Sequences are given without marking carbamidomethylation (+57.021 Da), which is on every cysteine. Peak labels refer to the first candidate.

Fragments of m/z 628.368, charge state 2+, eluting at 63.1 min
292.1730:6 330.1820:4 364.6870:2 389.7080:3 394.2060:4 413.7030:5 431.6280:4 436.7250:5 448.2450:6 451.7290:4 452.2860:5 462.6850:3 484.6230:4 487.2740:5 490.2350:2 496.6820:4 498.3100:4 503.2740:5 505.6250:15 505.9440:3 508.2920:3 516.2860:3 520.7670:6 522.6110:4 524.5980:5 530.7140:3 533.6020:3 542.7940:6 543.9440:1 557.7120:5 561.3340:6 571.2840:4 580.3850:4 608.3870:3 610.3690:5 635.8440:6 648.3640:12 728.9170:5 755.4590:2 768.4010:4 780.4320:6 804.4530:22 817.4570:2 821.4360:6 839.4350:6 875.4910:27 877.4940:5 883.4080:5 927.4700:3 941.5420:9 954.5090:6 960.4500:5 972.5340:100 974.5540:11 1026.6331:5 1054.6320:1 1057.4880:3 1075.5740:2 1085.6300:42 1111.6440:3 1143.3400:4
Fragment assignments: 448.25: y4, 561.33: y5, 648.36: y6, 804.45: y8, 875.49: y9, 972.53: y10, 1085.63: y11, 452.29: b5
Top candidate: GILPAGVSISSVR 99%
Modifications: none
Chemical formula: C55H98N16O17
Calculated mass: 1254.7296 Da
Matched intensity: 48%
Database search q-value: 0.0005

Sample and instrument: Cleavage enzyme: trypsin. MS/MS acquired on timsTOF Pro.